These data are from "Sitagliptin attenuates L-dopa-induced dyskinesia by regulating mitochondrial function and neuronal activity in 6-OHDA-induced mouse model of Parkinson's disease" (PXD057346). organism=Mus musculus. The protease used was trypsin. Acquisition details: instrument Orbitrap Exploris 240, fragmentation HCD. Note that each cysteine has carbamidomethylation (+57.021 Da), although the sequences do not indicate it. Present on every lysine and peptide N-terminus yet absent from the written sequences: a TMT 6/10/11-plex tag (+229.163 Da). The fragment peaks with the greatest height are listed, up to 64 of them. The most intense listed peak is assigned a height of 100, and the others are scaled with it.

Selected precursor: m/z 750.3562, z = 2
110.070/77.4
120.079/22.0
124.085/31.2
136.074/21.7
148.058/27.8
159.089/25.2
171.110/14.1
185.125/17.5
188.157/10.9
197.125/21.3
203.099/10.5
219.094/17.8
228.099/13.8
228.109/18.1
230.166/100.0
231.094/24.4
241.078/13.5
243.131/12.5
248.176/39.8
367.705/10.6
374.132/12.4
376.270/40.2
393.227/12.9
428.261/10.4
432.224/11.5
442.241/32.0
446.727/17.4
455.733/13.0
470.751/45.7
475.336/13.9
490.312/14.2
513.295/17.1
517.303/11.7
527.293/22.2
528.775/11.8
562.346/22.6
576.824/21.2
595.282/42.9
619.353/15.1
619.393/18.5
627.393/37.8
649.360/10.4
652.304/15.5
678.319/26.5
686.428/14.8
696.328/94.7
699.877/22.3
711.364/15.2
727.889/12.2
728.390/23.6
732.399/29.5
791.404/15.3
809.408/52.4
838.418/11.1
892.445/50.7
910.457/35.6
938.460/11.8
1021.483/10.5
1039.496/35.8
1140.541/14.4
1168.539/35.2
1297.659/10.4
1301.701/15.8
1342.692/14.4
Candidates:
  DSYTLTEELAE - near certain
Modifications: only the fixed ones | Chemical formula: C62[13C]4H103N12[15N]O26 | Calculated monoisotopic mass: 1498.7242 Da | Cleavages seen: 9 of 10 | Organism: Mus musculus | Neutral mass: 1498.698 Da | Stretches of unproven order: D1-S2
Annotated peaks:
- 136.074: imm Y
- 148.058: y1
- 219.094: y2
- 230.166: cleaved tag
- 432.224: b2
- 595.282: b3
- 678.319: b4-H2O
- 696.328: b4
- 791.404: b5-H2O
- 809.408: b5
- 892.445: b6-H2O
- 910.457: b6
- 1021.483: b7-H2O
- 1039.496: b7
- 1140.541: a8
- 1168.539: b8